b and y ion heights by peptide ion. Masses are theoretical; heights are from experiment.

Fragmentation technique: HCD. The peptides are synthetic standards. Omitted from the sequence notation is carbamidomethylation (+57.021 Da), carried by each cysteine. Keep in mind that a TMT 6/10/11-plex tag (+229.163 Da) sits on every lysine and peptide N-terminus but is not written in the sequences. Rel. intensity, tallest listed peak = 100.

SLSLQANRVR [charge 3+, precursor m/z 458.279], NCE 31
<peaks>
175.12/72 y(1);
272.67/3 y(4)++;
274.19/11 y(2);
308.19/6 y(5)++;
317.20/9 b(1);
372.22/5 y(6)++;
428.76/3 y(7)++;
430.29/25 b(2);
472.28/8 y(8)++;
517.32/100 b(3);
528.82/12 y(9)++;
544.33/8 y(4);
550.32/48 b(8)++;
599.86/30 b(9)++;
615.37/12 y(5);
630.40/48 b(4);
743.43/7 y(6);
758.46/12 b(5);
829.50/4 b(6);
943.54/3 y(8)
</peaks>

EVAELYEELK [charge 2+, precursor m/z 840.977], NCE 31
<peaks>
359.21/75 b(1);
376.28/84 y(1);
458.28/70 b(2);
489.36/56 y(2);
529.32/53 b(3);
618.40/68 y(3);
658.36/100 b(4);
747.45/59 y(4);
771.45/88 b(5);
910.51/98 y(5);
934.51/46 b(6);
1023.59/71 y(6);
1063.55/52 b(7);
1152.64/40 y(7);
1192.59/75 b(8);
1223.67/68 y(8);
1305.68/32 b(9);
1322.74/52 y(9)
</peaks>

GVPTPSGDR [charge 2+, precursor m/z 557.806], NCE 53
<peaks>
175.12/67 y(1);
287.19/100 b(1);
290.15/3 y(2);
347.17/5 y(3);
365.18/1 y(7)++;
386.26/73 b(2);
434.20/3 y(4);
483.31/5 b(3);
531.25/15 y(5);
584.36/12 b(4);
632.30/2 y(6);
729.35/7 y(7)
</peaks>

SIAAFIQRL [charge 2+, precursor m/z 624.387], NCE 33
<peaks>
132.10/4 y(1);
288.20/16 y(2);
317.20/90 b(1);
416.26/13 y(3);
430.29/43 b(2);
501.32/43 b(3);
529.35/9 y(4);
558.84/100 b(8)++;
572.36/64 b(4);
676.41/8 y(5);
719.43/63 b(5);
747.45/12 y(6);
818.49/25 y(7);
832.51/31 b(6);
931.57/17 y(8);
960.57/12 b(7)
</peaks>

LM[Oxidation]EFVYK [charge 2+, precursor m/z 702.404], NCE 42
<peaks>
343.25/100 b(1);
376.28/89 y(1);
490.29/9 b(2);
539.34/88 y(2);
619.33/11 b(3);
638.41/35 y(3);
766.40/8 b(4);
785.48/27 y(4);
865.47/4 b(5);
914.52/13 y(5);
1028.53/3 b(6)
</peaks>

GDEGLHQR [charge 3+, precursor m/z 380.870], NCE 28
<peaks>
175.12/43 y(1);
220.62/100 y(3)++;
277.16/12 y(4)++;
303.18/49 y(2);
305.67/25 y(5)++;
370.20/39 y(6)++;
402.22/78 b(2);
419.72/6 b(6)++;
440.24/92 y(3);
531.26/24 b(3);
588.28/90 b(4);
610.34/6 y(5);
701.37/27 b(5)
</peaks>

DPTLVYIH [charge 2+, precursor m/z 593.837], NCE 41
<peaks>
156.08/100 y(1);
269.16/9 y(2);
345.20/40 b(1);
432.22/2 y(3);
543.30/32 b(3);
656.38/100 b(4);
755.45/79 b(5);
918.51/22 b(6)
</peaks>

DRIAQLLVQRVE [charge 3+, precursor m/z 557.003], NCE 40
<peaks>
148.06/16 y(1);
247.13/11 y(2);
251.15/37 b(2)++;
307.69/3 b(3)++;
315.68/2 y(5)++;
343.21/11 b(4)++;
345.20/12 b(1);
372.22/1 y(6)++;
403.23/10 y(3);
407.24/42 b(5)++;
463.78/58 b(6)++;
520.33/100 b(7)++;
531.29/32 y(4);
569.86/52 b(8)++;
630.36/55 y(5);
633.89/26 b(9)++;
662.91/15 y(11)++;
685.42/7 b(4);
743.44/43 y(6);
813.48/5 b(5);
856.53/20 y(7);
926.56/6 b(6);
984.58/7 y(8);
1039.65/6 b(7);
1055.62/6 y(9);
1138.71/2 b(8);
1168.70/3 y(10)
</peaks>

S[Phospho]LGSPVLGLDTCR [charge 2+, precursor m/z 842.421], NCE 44
<peaks>
175.12/53 y(1);
335.15/18 y(2);
397.17/16 b(1);
436.20/100 y(3);
551.22/8 y(4);
654.31/2 b(4);
721.33/11 y(6);
834.41/10 y(7);
850.43/2 b(6);
933.48/4 y(8);
1030.54/16 y(9);
1117.57/2 y(10);
1174.59/8 y(11);
1287.67/4 y(12)
</peaks>